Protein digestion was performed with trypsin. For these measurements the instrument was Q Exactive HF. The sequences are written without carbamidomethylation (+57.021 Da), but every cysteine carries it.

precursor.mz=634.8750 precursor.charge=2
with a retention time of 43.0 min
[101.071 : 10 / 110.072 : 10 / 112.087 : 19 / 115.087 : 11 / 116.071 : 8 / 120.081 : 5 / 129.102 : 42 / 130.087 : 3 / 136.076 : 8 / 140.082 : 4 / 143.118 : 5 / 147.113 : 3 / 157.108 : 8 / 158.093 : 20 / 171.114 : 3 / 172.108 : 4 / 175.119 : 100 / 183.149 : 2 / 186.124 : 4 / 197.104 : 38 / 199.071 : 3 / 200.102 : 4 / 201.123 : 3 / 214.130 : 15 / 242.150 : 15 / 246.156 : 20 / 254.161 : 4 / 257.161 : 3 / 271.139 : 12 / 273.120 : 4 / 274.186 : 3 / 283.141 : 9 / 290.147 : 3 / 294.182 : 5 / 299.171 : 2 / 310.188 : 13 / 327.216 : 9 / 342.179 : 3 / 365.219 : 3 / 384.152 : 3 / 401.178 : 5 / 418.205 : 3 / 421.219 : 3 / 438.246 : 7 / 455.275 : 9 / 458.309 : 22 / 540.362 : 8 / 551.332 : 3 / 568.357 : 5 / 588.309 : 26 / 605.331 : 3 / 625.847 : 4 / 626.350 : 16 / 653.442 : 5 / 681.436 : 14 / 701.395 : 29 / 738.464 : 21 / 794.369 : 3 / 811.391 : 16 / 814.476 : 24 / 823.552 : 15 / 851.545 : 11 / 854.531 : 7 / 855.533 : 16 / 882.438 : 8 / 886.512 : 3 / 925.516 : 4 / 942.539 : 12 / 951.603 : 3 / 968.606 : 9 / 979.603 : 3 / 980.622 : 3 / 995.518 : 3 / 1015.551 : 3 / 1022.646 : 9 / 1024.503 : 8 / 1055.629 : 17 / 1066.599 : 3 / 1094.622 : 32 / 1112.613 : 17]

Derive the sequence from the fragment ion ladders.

A precursor at m/z 634.8750 with charge 2+ means a neutral mass of 1267.735 Da.

y ions read from the C-terminal end; the starting point is water plus a proton (19.018):
y1 175.119: +156.101 = R
y2 290.147: +115.028 = D
y3 418.205: +128.058 = Q
y5 588.309: +170.104 = a gap that could be A + V, or G + L/I
y6 701.395: +113.086 = L/I
y7 814.476: +113.081 = L/I
y8 942.539: +128.063 = Q
y9 1055.629: +113.090 = L/I
From: last y ion; to: whole peptide (MH+); difference: 213.11 = a gap that could be G + R, or N + V

b series, read from the N-terminus, starting from a proton (1.007):
b2 214.130: +213.123 = a gap that could be G + R, or N + V
b3 327.216: +113.086 = L/I
b4 455.275: +128.059 = Q
b5 568.357: +113.082 = L/I
b6 681.436: +113.079 = L/I
b7 738.464: +57.028 = G
b8 851.545: +113.081 = L/I
b9 979.603: +128.058 = Q
b10 1094.622: +115.019 = D
Between the last b ion and the whole peptide (MH+ - H2O): 156.11 = R

Combined: <gap 213.123>LQLLGLQDR. These steps give only the mass of each gap. Any L could be I.

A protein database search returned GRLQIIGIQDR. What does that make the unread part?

213.123 = GR (calculated 213.123)
Calculated mass 1267.736 Da; observed 1267.735 Da.

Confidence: 99%
Peaks accounted for:
y1	175.119
y2	290.147
y3	418.205
y5	588.309
y6	701.395
y7	814.476
y8	942.539
y9	1055.629
b2	214.130
b3	327.216
b4	455.275
b5	568.357
b6	681.436
b7	738.464
b8	851.545
b9	979.603
b10	1094.622
y1-H2O	157.108
y1-NH3	158.093
y2-NH3	273.120
y3-NH3	401.178
y8-NH3	925.516
b2-NH3	197.104
b3-NH3	310.188
b4-NH3	438.246
b5-NH3	551.332
a5	540.362
a6	653.442
a8	823.552
prec-NH3 2+	626.350
internal-IG-CO	143.118
internal-IG	171.114
internal-LQ	242.150
internal-GIQ	299.171
imm. Q	101.071
imm. R-NH3	112.087